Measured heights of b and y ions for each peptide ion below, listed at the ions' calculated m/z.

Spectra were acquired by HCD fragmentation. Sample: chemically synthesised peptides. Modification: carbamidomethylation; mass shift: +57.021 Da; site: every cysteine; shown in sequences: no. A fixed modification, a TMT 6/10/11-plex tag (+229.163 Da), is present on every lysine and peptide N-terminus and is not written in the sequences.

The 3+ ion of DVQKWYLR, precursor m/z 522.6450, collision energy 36
175.119 : 97 = y1; 288.203 : 6 = y2; 345.197 : 33 = b1; 444.266 : 9 = b2;
465.295 : 85 = b4++; 497.805 : 6 = y5++; 558.334 : 91 = b5++; 561.835 : 12 = y6++;
572.324 : 9 = b3; 611.369 : 67 = y7++; 637.346 : 9 = y4; 639.866 : 100 = b6++;
696.408 : 61 = b7++

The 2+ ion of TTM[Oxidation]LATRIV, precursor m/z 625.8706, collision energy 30
118.086 : 5 = y1; 231.170 : 14 = y2; 331.218 : 37 = b1; 387.271 : 10 = y3;
432.266 : 11 = b2; 510.789 : 100 = b7++; 567.331 : 48 = b8++; 579.301 : 19 = b3;
672.440 : 11 = y6; 692.385 : 18 = b4; 763.422 : 29 = b5; 819.476 : 9 = y7;
864.470 : 10 = b6; 920.523 : 12 = y8

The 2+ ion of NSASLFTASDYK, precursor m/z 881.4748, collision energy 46
344.213 : 74 = b1; 376.276 : 47 = y1; 431.245 : 82 = b2; 502.282 : 74 = b3;
539.339 : 44 = y2; 589.314 : 100 = b4; 654.366 : 8 = y3; 702.398 : 33 = b5;
741.398 : 6 = y4; 812.435 : 6 = y5; 849.467 : 10 = b6; 913.483 : 6 = y6

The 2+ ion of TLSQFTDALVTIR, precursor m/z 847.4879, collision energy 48
175.119 : 100 = y1; 288.203 : 18 = y2; 331.218 : 96 = b1; 389.251 : 15 = y3;
444.302 : 54 = b2; 488.319 : 8 = y4; 531.334 : 48 = b3; 601.403 : 8 = y5;
659.393 : 86 = b4; 672.440 : 86 = y6; 787.467 : 5 = y7; 806.461 : 22 = b5;
888.515 : 6 = y8; 1022.536 : 53 = b7; 1035.583 : 7 = y9; 1093.573 : 22 = b8;
1206.657 : 6 = b9; 1250.674 : 7 = y11

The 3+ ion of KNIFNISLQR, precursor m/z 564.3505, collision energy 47
175.119 : 100 = y1; 294.218 : 32 = b1++; 303.178 : 9 = y2; 351.239 : 46 = b2++;
407.781 : 44 = b3++; 416.262 : 8 = y3; 481.315 : 29 = b4++; 503.294 : 15 = y4;
538.337 : 73 = b5++; 587.428 : 10 = b1; 594.879 : 6 = b6++; 616.378 : 9 = y5;
701.471 : 8 = b2; 730.421 : 15 = y6; 877.489 : 11 = y7; 990.573 : 3 = y8;
1075.666 : 5 = b5; 1104.616 : 3 = y9

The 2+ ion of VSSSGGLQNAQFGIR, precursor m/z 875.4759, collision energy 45
175.119 : 80 = y1; 288.203 : 6 = y2; 329.239 : 59 = b1; 345.224 : 16 = y3;
416.271 : 33 = b2; 492.293 : 15 = y4; 503.303 : 18 = b3; 590.335 : 13 = b4;
620.352 : 6 = y5; 647.356 : 21 = b5; 691.389 : 14 = y6; 704.378 : 100 = b6;
805.432 : 6 = y7; 817.462 : 30 = b7; 933.490 : 3 = y8; 945.520 : 13 = b8;
1046.574 : 1 = y9; 1059.563 : 8 = b9; 1103.596 : 3 = y10; 1130.600 : 2 = b10;
1160.617 : 4 = y11; 1247.649 : 3 = y12; 1334.681 : 2 = y13; 1421.713 : 5 = y14;
1575.833 : 2 = b14

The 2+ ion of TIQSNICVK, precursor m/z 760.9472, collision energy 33
331.218 : 91 = b1; 376.276 : 100 = y1; 444.302 : 65 = b2; 475.344 : 30 = y2;
572.361 : 52 = b3; 635.375 : 63 = y3; 659.393 : 20 = b4; 748.459 : 23 = y4;
773.435 : 38 = b5; 862.502 : 17 = y5; 886.520 : 25 = b6; 949.534 : 33 = y6;
1046.550 : 17 = b7; 1077.592 : 26 = y7; 1145.619 : 14 = b8; 1190.677 : 19 = y8

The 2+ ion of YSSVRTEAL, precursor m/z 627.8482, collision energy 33
203.139 : 25 = y2; 393.234 : 25 = b1; 411.737 : 50 = b5++; 526.782 : 100 = b7++;
562.301 : 50 = b8++; 666.366 : 25 = b4; 862.463 : 25 = y8

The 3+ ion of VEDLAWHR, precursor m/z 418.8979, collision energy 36
156.593 : 2 = y2++; 175.119 : 25 = y1; 249.632 : 2 = y3++; 285.151 : 1 = y4++;
312.178 : 22 = y2; 329.239 : 12 = b1; 458.281 : 17 = b2; 498.257 : 30 = y3;
569.294 : 21 = y4; 573.308 : 100 = b3; 682.378 : 2 = y5; 686.392 : 15 = b4;
757.429 : 5 = b5

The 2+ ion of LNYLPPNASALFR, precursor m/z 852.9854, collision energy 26
175.119 : 12 = y1; 322.187 : 2 = y2; 343.254 : 27 = b1; 457.297 : 15 = b2;
486.767 : 2 = y9++; 506.309 : 1 = y4; 620.361 : 33 = b3; 733.445 : 100 = b4;
830.497 : 3 = b5; 875.473 : 5 = y8; 972.526 : 93 = y9; 1041.593 : 1 = b7;
1085.610 : 13 = y10; 1199.662 : 1 = b9; 1248.674 : 7 = y11; 1270.699 : 2 = b10;
1362.716 : 16 = y12; 1383.783 : 2 = b11; 1530.852 : 3 = b12

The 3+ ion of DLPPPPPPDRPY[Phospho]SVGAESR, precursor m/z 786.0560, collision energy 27
175.119 : 10 = y1; 262.151 : 46 = y2; 345.197 : 31 = b1; 458.281 : 92 = b2;
519.252 : 5 = y5; 555.334 : 16 = b3; 601.272 : 52 = y10++; 656.367 : 48 = b10++;
707.312 : 14 = y12++; 755.838 : 15 = y13++; 804.364 : 15 = y14++; 852.891 : 30 = y15++;
901.417 : 37 = y16++; 949.943 : 100 = y17++; 983.487 : 6 = b16++; 1006.485 : 16 = y18++;
1045.435 : 23 = y9; 1048.009 : 53 = b17++; 1155.625 : 12 = b9; 1510.669 : 6 = y13

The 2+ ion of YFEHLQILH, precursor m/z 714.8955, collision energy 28
156.077 : 52 = y1; 269.161 : 24 = y2; 382.245 : 6 = y3; 393.234 : 2 = b1;
403.705 : 10 = b4++; 460.247 : 14 = b5++; 524.277 : 100 = b6++; 580.819 : 68 = b7++;
637.361 : 28 = b8++; 669.345 : 12 = b3; 760.446 : 2 = y6; 806.403 : 16 = b4;
919.488 : 22 = b5; 1047.546 : 34 = b6; 1160.630 : 36 = b7; 1273.714 : 42 = b8

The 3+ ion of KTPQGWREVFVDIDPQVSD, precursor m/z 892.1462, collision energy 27
221.077 : 6 = y2; 320.145 : 4 = y3; 448.204 : 1 = y4; 545.257 : 22 = y5;
660.284 : 2 = y6; 721.419 : 2 = b8++; 770.954 : 3 = b9++; 844.488 : 4 = b10++;
894.022 : 9 = b11++; 951.536 : 23 = b12++; 1008.078 : 16 = b13++; 1065.591 : 100 = b14++;
1114.117 : 2 = b15++; 1178.147 : 23 = b16++; 1227.681 : 4 = b17++

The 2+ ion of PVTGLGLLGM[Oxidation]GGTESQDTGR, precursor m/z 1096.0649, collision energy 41
175.119 : 26 = y1; 232.140 : 10 = y2; 327.223 : 5 = b1; 333.188 : 100 = y3;
426.291 : 42 = b2; 448.215 : 9 = y4; 527.339 : 26 = b3; 576.274 : 9 = y5;
584.361 : 43 = b4; 663.306 : 26 = y6; 697.445 : 21 = b5; 754.466 : 53 = b6;
792.348 : 10 = y7; 867.550 : 27 = b7; 950.417 : 4 = y9; 980.634 : 10 = b8;
1007.439 : 13 = y10; 1037.656 : 6 = b9